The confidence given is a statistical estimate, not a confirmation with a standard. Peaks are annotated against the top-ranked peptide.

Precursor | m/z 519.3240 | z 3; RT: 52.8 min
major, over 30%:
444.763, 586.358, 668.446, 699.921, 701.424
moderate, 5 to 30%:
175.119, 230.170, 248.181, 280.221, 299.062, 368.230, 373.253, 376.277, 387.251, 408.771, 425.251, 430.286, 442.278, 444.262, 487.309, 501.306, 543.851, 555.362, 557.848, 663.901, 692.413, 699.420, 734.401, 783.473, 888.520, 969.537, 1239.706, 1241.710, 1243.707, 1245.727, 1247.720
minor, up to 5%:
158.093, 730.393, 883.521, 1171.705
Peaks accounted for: y1 (175.119) | y4 (442.278) | y5 (555.362) | y6 (668.446) | y7 (783.473) | y9 (969.537) | b3^2 (387.251) | b4 (888.520) | b4^2 (444.763) | b5^2 (501.306) | b6^2 (557.848) | b7 (1171.705) | b7^2 (586.358) | y1-17 (158.093) | y3-17 (368.230) | y4-17 (425.251) | whole tag (230.170)
Suggested sequence: (tmt)-K(tmt)GEDILGPLR (0.99)
Calculated mass: 1554.9499 Da
Error: +0.2 ppm
Share of listed intensity explained: 60%
Bonds covered: 7 of 9
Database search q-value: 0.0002
Species: Cricetulus griseus
Order not shown by the fragments: G2-E3, P8-L9

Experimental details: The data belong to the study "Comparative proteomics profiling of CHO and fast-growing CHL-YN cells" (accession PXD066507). Sample species: Cricetulus griseus. Conditions of this sample: tmt channels: CHO-K1-IgG cells, CHL-YN-IgG cells, lung tissue (triplicates); fraction: 12. Proteolytic enzyme: trypsin. The instrument was Orbitrap Fusion Lumos, and the fragmentation method was HCD.